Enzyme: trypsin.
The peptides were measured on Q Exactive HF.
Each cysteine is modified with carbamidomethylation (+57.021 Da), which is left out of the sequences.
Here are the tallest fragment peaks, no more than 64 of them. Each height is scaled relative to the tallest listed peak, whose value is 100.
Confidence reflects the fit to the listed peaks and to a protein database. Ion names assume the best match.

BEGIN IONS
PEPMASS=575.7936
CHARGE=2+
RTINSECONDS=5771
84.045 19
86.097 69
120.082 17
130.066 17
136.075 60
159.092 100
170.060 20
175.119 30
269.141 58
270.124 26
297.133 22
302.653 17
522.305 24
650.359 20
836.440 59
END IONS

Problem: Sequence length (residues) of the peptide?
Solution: Residues: 8.

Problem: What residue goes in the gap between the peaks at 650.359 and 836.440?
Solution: The difference is 186.081, which corresponds to tryptophan (W), residue mass 186.079.

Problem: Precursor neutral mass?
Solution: 1149.573 Da, from (m/z − 1.00728) × 2.

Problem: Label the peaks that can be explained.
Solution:
84.045 → immonium Q-NH3
120.082 → immonium F
159.092 → immonium W
175.119 → y_1
297.133 → b_2-H2O
522.305 → y_4
650.359 → y_5
836.440 → y_6

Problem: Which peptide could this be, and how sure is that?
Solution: {"QWWQTFVR": "secure"}

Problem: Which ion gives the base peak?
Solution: The peak at m/z 159.092 comes from immonium W, that is, the immonium ion of tryptophan.